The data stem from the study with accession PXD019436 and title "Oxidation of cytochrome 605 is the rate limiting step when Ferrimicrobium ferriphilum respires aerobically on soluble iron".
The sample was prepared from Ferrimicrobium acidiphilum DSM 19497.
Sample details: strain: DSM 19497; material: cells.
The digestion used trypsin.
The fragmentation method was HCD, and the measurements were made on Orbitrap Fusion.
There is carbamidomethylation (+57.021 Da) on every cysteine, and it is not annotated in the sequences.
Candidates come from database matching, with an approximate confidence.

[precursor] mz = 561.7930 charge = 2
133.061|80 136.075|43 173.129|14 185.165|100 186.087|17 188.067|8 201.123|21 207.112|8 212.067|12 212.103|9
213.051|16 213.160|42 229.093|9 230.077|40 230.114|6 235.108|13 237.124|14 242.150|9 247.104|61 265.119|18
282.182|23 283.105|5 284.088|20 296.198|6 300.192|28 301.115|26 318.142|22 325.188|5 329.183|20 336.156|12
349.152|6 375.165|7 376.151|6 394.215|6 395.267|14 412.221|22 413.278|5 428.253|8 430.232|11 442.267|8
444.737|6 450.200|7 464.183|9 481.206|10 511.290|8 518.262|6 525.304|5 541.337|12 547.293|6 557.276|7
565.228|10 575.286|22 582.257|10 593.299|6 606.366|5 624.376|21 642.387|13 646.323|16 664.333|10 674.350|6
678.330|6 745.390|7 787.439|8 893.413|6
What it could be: {"VISLQTYANN": "99%"}
Modified residues: none | Formula: C49H79N13O17 | Calculated mass: 1121.5717 Da | Precursor error: -0.2 ppm | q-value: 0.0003 | Specificity: one end was not made by the enzyme
Peak labels:
- 133.061: y1
- 136.075: immonium Y
- 173.129: internal-IS-28
- 185.165: a2
- 186.087: internal-AN
- 201.123: internal-IS
- 207.112: internal-YA-28
- 212.103: internal-QT-18
- 213.160: b2
- 229.093: y2-18
- 230.077: y2-17
- 230.114: internal-QT
- 235.108: internal-YA
- 237.124: internal-TY-28
- 242.150: internal-LQ
- 247.104: y2
- 265.119: internal-TY
- 282.182: b3-18
- 300.192: b3
- 301.115: y3-17
- 318.142: y3
- 329.183: internal-SLQ
- 336.156: internal-TYA
- 349.152: internal-YAN
- 395.267: b4-18
- 413.278: b4
- 430.232: internal-SLQT
- 442.267: internal-ISLQ
- 450.200: internal-TYAN
- 464.183: y4-17
- 481.206: y4
- 541.337: b5
- 565.228: y5-17
- 582.257: y5
- 624.376: b6-18
- 642.387: b6
- 787.439: b7-18